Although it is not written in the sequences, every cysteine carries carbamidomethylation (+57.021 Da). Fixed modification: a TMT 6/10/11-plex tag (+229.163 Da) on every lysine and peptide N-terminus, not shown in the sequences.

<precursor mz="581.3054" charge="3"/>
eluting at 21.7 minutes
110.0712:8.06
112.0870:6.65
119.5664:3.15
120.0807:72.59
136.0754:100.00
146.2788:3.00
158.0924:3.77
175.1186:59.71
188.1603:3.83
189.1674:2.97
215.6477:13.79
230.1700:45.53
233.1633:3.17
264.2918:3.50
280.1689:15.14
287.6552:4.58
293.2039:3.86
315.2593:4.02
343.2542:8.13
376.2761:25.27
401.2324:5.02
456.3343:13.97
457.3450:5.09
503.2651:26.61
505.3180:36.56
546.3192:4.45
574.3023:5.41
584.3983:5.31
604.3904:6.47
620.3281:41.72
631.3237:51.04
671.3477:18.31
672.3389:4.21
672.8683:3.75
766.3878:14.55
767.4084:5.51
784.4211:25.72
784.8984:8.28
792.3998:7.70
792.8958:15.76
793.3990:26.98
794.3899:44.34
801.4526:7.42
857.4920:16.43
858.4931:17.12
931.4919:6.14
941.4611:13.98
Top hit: SADAGYFLEEVRR - 99%
Mods: only the fixed ones; Calculated monoisotopic mass: 1740.8998 Da; Precursor error: -3.1 ppm; Bond coverage: 8 of 12; Neutral mass: 1740.894 Da; Order not shown by the fragments: S1-D3, L8-E9, V11-R12
Ion assignments:
- 112.0870: imm R-NH3
- 120.0807: imm F
- 136.0754: imm Y
- 158.0924: y1-NH3
- 175.1186: y1
- 215.6477: y3 2+
- 230.1700: cleaved tag
- 280.1689: y4 2+
- 401.2324: y6 2+
- 503.2651: b3
- 574.3023: b4
- 620.3281: y10 2+
- 631.3237: b5
- 671.3477: y5-NH3
- 766.3878: a6
- 794.3899: b6
- 801.4526: y6
- 931.4919: y7-NH3
- 941.4611: b7

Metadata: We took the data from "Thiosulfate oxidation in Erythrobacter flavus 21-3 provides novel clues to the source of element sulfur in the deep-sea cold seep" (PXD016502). Species: Qipengyuania flava. Conditions of this sample: strain: 21-3; genome: CP032228; material: cells; genotype: wild type; medium: 2216E marine broth in artificial seawater. Digestion enzyme: trypsin. The peptide ions were fragmented by HCD; the mass spectrometer was Q Exactive Plus.